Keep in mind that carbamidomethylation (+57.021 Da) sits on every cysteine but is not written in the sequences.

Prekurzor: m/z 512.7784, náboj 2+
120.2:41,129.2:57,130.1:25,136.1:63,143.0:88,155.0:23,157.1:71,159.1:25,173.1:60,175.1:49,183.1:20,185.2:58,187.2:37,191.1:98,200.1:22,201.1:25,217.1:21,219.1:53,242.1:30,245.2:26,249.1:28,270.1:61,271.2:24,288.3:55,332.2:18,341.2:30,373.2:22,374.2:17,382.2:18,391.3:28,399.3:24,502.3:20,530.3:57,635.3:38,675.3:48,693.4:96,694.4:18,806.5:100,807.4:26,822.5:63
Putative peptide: SMLYLEIR, very strong
Modified residues: none | Monoisotopic mass: 1023.5423 Da | Error: -0.1 ppm | Matched intensity: 48% | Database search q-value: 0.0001 | Protein: Diol/glycerol dehydratase large subunit domain-containing protein (MSMEI_1510, I7FGK5) | Protein's organism: Mycolicibacterium smegmatis | Residues whose order the peaks leave open: S1-M2, L5-E6
Ion assignments: 175.1: y1 +R, 288.3: y2 +I, 530.3: y4 +LE, 693.4: y5 +Y, 806.5: y6 +L, 219.1: b2 +SM, 332.2: b3 +L, 157.1: y1-H2O, 270.1: y2-H2O, 399.3: y3-H2O, 201.1: b2-H2O, 191.1: a2, 136.1: immonium Y, 694.4: y5 isotope, 807.4: y6 isotope

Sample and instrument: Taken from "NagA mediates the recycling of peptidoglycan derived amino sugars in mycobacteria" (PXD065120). Species sampled: Mycolicibacterium smegmatis. Recorded for this sample: material: whole cells; medium: Middlebrook 7H9; time: mid-exponential phase (OD600 0.8); genotype: wild type. The protease here was trypsin. The instrument in this experiment was Orbitrap Fusion. Fragment m/z values are accurate only to about 0.5.